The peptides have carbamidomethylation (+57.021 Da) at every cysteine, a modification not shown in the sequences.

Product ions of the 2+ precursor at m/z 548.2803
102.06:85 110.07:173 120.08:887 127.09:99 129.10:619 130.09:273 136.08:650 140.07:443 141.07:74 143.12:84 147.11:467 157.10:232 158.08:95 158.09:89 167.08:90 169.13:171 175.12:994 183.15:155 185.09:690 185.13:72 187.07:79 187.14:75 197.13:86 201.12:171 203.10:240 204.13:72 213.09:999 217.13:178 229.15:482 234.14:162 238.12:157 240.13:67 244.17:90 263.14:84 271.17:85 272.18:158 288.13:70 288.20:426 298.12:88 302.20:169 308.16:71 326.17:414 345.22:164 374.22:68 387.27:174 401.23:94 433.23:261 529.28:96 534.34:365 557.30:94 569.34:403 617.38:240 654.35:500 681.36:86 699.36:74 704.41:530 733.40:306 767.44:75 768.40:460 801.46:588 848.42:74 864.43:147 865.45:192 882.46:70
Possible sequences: {"ETPSM[Oxidation]FVLR": 0.99}
Precursor error: +2.8 ppm | Explained intensity: 43% | Backbone bonds with an ion: 7 of 8 | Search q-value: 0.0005 | Source protein: UDP-glucose 6-dehydrogenase (PTTT1_LOCUS43523, A0A8J9SGH1) | Organism: Phaeodactylum tricornutum
Ion assignments: 213.09 [b2-H2O] | 175.12 [y1] | 120.08 [immonium F] | 801.46 [y7-CH4SO] | 704.41 [y6-CH4SO] | 768.40 [y6] | 288.20 [y2] | 534.34 [y4] | 433.23 [y7++] | 203.10 [a2] | 617.38 [y5-CH4SO] | 865.45 [y7] | 387.27 [y3] | 401.23 [y7-CH4SO++] | 158.09 [y1-NH3] | 681.36 [y5] | 102.06 [a1] | 271.17 [y2-NH3] | 848.42 [y7-NH3]

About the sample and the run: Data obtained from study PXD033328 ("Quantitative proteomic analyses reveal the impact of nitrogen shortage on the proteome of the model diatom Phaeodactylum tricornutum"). The sample comes from Phaeodactylum tricornutum. Recorded for this sample: strain: Pt1 CCMP2561; material: cells; time: 7 days. Enzyme used for proteolysis: trypsin. Spectra were recorded on Q Exactive HF using HCD fragmentation.